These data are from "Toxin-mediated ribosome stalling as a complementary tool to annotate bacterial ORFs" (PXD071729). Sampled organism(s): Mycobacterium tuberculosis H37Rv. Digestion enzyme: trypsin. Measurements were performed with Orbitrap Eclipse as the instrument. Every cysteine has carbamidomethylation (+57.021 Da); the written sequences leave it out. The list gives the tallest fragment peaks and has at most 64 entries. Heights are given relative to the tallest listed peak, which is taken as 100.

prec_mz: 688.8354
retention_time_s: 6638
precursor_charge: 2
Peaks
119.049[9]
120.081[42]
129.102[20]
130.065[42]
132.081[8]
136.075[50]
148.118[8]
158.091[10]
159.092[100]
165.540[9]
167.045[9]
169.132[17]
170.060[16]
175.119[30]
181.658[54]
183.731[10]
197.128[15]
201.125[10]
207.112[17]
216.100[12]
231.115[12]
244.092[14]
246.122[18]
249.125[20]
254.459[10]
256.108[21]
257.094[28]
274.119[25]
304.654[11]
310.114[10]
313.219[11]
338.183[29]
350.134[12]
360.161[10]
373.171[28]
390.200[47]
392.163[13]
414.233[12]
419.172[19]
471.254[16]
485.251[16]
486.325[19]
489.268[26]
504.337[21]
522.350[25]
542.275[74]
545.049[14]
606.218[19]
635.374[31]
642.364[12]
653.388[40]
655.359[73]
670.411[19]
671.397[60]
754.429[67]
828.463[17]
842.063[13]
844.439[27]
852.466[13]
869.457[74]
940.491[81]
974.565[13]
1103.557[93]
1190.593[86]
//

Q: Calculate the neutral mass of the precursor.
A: Result 1375.656 Da; calc: (m/z − 1.00728) × 2.

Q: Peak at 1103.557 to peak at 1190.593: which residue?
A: Measured gap 87.036 versus residue mass 87.032: a match to serine (S).

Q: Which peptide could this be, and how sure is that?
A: WSYADVLGYFR [99%]

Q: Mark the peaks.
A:
W immonium: 159.092
y9: 1103.557
y10: 1190.593
y8: 940.491
y4: 542.275
y7: 869.457
y5: 655.359
y6: 754.429
Y immonium: 136.075
F immonium: 120.081
y1: 175.119
b2: 274.119
b2-H2O: 256.108
b3-H2O: 419.172
a2: 246.122
y3: 485.251
int(YAD): 350.134
y1-NH3: 158.091

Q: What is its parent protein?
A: Uncharacterized GMC-type oxidoreductase Rv1279 (Rv1279, P9WMV5), residues 114 to 124.

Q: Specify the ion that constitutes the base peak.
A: m/z 159.092 is W immonium: the immonium ion of tryptophan.

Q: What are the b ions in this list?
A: b2.